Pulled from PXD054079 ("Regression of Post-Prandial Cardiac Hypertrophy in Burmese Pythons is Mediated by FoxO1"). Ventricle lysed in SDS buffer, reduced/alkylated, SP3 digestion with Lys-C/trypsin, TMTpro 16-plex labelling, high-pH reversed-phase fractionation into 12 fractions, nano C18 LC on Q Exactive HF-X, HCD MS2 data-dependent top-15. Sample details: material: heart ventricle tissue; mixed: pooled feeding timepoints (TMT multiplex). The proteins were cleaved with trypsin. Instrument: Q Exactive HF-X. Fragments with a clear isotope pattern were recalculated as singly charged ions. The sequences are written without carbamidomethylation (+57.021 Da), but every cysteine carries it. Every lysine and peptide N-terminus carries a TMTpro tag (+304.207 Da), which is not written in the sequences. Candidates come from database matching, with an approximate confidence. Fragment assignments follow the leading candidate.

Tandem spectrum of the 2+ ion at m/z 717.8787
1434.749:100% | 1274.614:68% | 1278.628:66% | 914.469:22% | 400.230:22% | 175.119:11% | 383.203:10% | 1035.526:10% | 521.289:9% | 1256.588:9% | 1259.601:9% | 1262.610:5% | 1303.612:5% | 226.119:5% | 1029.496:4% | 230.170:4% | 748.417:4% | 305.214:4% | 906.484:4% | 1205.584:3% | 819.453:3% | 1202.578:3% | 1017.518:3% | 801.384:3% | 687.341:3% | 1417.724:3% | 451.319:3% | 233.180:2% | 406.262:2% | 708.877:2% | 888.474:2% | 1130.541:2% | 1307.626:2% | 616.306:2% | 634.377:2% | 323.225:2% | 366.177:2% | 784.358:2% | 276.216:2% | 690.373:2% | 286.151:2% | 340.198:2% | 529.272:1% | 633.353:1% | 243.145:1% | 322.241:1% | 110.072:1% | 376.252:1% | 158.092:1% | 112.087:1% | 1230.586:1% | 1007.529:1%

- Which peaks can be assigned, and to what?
  y_1 +R (175.12); y_3 +PQ (400.23); y_4 +E (529.27); y_5 +S (616.31); y_6 +A (687.34); y_7 +N (801.38); y_8 +L (914.47); y_9 +D (1029.50); b_1 +T (406.26); b_2 +D (521.29); b_3 +L (634.38); b_4 +N (748.42); b_5 +A (819.45); b_6 +S (906.48); b_7 +E (1035.53); y_1-NH3 (158.09); y_2-NH3 (286.15); y_3-NH3 (383.20); y_7-NH3 (784.36); b_6-H2O (888.47); b_7-H2O (1017.52); a_7 (1007.53); prec-H2O 2+ (708.88); prec (1434.75); imm(R-NH3) (112.09); tag ion (305.21)

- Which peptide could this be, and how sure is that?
  TDLNASEPQR
Est. probability: 0.99
Alternatives: -